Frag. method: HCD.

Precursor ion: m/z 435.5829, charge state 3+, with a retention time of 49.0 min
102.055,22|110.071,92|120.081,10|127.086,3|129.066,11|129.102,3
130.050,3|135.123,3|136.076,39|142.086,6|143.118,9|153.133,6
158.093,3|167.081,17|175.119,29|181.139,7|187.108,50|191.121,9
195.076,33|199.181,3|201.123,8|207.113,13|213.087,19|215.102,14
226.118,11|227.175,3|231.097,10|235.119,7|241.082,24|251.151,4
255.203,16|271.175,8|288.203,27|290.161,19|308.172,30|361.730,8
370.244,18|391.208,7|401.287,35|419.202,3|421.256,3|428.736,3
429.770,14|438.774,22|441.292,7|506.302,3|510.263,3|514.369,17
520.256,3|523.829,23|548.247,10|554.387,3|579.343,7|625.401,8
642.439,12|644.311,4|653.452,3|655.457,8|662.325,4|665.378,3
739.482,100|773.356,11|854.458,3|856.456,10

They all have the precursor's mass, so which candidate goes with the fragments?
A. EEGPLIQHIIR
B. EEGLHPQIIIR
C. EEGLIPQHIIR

The answer is B, EEGLHPQIIIR.

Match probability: 0.99
Fragment assignments:
m/z 739.48: y6+
m/z 110.07: imm H
m/z 401.29: y3+
m/z 308.17: internal GLH
m/z 175.12: y1+
m/z 288.20: y2+
m/z 241.08: b2-H2O+
m/z 523.83: y9++
m/z 102.06: a1+
m/z 438.77: y7++
m/z 370.24: y6++
m/z 514.37: y4+
m/z 226.12: internal PQ
m/z 773.36: b7-H2O+
m/z 548.25: b5-H2O+
m/z 231.10: a2+
m/z 271.18: y2-NH3+
m/z 361.73: y6-NH3++
m/z 625.40: y5-NH3+
m/z 579.34: y10-H2O++
m/z 235.12: internal HP
m/z 251.15: internal LH
m/z 158.09: y1-NH3+
m/z 227.18: internal II
m/z 199.18: internal II-CO